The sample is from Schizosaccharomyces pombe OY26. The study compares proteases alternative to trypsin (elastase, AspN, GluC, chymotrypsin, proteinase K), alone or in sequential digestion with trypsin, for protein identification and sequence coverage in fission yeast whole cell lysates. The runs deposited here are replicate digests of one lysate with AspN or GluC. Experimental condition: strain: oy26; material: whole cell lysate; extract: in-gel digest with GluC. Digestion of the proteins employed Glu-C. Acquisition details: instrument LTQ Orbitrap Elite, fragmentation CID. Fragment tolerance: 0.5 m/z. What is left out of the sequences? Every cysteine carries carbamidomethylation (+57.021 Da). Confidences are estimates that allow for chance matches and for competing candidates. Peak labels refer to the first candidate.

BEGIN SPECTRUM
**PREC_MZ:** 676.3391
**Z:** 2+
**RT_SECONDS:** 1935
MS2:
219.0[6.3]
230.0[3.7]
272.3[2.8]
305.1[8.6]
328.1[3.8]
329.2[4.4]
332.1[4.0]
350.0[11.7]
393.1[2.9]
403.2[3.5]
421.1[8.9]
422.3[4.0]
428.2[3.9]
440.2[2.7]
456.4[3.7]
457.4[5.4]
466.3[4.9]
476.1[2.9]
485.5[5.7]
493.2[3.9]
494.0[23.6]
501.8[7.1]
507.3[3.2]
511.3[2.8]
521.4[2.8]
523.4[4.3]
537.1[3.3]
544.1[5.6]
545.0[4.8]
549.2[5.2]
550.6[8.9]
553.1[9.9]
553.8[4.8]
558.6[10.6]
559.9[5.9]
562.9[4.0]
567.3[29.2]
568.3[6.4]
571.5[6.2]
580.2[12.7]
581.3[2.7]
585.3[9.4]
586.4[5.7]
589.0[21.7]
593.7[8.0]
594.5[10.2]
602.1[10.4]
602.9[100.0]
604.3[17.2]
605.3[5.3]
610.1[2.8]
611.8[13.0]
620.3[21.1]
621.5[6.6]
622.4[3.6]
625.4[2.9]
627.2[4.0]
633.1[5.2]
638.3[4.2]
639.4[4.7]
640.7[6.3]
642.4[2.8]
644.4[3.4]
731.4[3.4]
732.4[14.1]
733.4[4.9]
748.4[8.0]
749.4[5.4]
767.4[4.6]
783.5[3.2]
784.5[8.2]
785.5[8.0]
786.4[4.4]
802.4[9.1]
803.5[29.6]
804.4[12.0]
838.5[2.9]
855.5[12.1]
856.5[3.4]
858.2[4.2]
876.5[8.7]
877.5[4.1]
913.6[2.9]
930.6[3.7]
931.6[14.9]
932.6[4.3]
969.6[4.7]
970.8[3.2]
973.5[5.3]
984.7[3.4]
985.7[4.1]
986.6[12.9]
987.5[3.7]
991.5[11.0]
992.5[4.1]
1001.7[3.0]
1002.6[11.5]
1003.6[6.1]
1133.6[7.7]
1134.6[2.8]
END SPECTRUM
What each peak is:
m/z 604.3: y5
m/z 732.4: y6 +K
m/z 803.5: y7 +A
m/z 931.6: y8 +K
m/z 1002.6: y9 +A
m/z 1133.6: y10 +M
m/z 567.3: y10++
m/z 350.0: b3 +SMM
m/z 421.1: b4 +A
m/z 620.3: b6 +KA
m/z 748.4: b7 +K
m/z 876.5: b8 +K
m/z 991.5: b9 +N[Deamidated]
m/z 602.9: b11++ +NV
m/z 913.6: y8-H2O
m/z 332.1: b3-H2O
m/z 403.2: b4-H2O
m/z 731.4: b7-NH3
m/z 973.5: b9-H2O
m/z 521.4: a5
m/z 605.3: y5 isotope
m/z 621.5: b6 isotope
m/z 733.4: y6 isotope
m/z 804.4: y7 isotope
m/z 877.5: b8 isotope
m/z 932.6: y8 isotope
m/z 992.5: b9 isotope
m/z 1003.6: y9 isotope
m/z 1134.6: y10 isotope
Sequence: SMMAKAKKN[Deamidated]NVE
Estimated probability: 0.95
Alternative assignments: none found
PTMs: deamidation on N9
Calculated monoisotopic mass: 1350.6636 Da
Explained intensity: 46%
Bond coverage: 9 of 11
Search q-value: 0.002
Taxon: Schizosaccharomyces pombe